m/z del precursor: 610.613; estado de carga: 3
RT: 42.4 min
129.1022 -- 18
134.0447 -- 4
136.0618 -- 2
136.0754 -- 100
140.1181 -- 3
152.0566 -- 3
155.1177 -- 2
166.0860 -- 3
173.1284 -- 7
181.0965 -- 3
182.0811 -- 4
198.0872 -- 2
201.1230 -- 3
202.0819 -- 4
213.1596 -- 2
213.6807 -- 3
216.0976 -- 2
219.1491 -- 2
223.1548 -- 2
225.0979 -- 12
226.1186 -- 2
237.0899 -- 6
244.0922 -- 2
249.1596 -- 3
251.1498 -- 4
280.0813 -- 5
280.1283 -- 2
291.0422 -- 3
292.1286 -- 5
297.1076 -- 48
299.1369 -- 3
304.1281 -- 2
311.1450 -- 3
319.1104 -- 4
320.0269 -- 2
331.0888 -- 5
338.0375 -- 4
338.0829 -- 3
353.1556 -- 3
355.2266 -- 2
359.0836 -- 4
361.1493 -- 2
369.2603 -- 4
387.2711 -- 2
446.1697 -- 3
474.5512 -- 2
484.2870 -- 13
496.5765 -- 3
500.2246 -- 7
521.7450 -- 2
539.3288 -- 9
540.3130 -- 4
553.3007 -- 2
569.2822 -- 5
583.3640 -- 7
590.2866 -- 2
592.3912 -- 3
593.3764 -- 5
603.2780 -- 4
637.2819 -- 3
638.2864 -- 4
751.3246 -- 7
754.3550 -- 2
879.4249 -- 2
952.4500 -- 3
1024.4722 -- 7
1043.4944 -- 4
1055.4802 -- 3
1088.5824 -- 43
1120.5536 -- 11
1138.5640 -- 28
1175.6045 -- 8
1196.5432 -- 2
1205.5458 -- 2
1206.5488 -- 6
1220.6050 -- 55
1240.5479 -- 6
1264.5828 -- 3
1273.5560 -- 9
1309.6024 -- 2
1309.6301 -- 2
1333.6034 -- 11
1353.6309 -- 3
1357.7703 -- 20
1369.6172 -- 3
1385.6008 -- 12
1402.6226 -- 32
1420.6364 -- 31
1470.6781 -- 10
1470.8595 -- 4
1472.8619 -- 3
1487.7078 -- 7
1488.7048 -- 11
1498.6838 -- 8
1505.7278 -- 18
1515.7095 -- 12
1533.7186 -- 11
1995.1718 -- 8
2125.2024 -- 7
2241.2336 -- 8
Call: HSGAFHNKYYQSIYD - 0.99
PTMs: none
Elemental formula: C84H112N22O25
Calculated mass: 1828.8169 Da
Bonds covered: 12 of 14
Protein: Nicastrin (NCSTN, Q92542)
Residues: 444-458
Organism: Homo sapiens
Observed mass: 1828.817 Da
Assigned peaks:
* 134.0447 = y1
* 136.0754 = Imm-Y
* 198.0872 = int SGA-H2O
* 216.0976 = int SGA
* 225.0979 = b2
* 297.1076 = y2
* 353.1556 = b4
* 500.2246 = b5
* 521.7450 = b9++
* 603.2780 = b10++
* 637.2819 = b6
* 751.3246 = b7
* 879.4249 = b8
* 1024.4722 = b9-H2O
* 1205.5458 = b10
* 1333.6034 = b11
* 1402.6226 = b12-H2O
* 1420.6364 = b12
* 1505.7278 = a13
* 1515.7095 = b13-H2O
* 1533.7186 = b13

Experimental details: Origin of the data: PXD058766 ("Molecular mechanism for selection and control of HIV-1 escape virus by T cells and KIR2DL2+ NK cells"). Organisms in this study: Homo sapiens and Human immunodeficiency virus 1. The study examines how HLA-C*12:02-restricted CD8+ T cells select an HIV-1 Pol escape mutant (PolV472A) and how KIR2DL2+ NK cells recognise cells infected with it. HLA class I immunopeptidomes were profiled from CD4.221-C*12:02 cells infected with wild-type NL4-3 or the PolV472A mutant virus, each sample split into odd and even HPLC fraction pools. Sample details: strain: CD4.221-C*12:02; material: B lymphoblastoid cells; treatment: HIV-1 NL4-3 infection; genotype: virus wild type; time: 3 days post infection; extract: HLA class I peptides (W6/32 immunoprecipitation); fraction: odd fraction pool. The experiment did not involve protease digestion of the sample. The measurements were made on Q Exactive HF.